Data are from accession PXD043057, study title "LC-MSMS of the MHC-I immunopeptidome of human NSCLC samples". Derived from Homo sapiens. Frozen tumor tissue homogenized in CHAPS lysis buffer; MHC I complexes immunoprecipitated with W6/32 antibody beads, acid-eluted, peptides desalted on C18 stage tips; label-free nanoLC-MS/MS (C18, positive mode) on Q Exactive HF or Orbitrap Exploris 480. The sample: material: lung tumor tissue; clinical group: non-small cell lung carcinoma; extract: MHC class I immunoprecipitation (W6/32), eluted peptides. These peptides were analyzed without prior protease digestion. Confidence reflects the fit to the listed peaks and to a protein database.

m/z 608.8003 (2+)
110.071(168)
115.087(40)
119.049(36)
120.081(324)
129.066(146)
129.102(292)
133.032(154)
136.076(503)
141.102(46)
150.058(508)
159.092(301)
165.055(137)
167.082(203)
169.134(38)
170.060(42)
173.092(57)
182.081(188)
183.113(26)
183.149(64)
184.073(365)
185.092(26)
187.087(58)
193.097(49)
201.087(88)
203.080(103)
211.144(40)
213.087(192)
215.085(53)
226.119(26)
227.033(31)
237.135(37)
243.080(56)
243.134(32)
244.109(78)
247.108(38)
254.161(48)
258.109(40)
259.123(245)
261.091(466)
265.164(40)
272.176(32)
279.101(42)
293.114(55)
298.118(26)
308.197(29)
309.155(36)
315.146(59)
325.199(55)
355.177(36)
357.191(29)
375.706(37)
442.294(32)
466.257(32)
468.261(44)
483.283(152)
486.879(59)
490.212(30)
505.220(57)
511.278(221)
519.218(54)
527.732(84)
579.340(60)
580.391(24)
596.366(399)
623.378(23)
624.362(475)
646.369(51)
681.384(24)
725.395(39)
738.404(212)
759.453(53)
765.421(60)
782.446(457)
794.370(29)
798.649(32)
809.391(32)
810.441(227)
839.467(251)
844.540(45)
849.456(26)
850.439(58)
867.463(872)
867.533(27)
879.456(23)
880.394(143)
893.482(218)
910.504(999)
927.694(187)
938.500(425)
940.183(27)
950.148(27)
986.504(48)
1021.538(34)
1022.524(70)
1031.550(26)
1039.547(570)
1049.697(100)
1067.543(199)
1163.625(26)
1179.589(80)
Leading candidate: RPAWLWGAEM (almost certain)
Mods: none
Precursor error: +0.1 ppm
Share of listed intensity explained: 53%
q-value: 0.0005
Ion assignments:
910.504,a8
867.463,b7
1039.547,a9
150.058,y1
624.362,b5
261.091,y2-H2O
782.446,a6
938.500,b8
596.366,a5
159.092,imm. W
839.467,a7
810.441,b6
511.278,b4
1067.543,b9
483.283,a4
315.146,int(WGA)
850.439,b7-NH3
325.199,b3
254.161,b2
468.261,int(PAWL)
279.101,y2
258.109,int(GAE)
237.135,b2-NH3
355.177,int(PAW)
357.191,int(LWG)
849.456,b7-H2O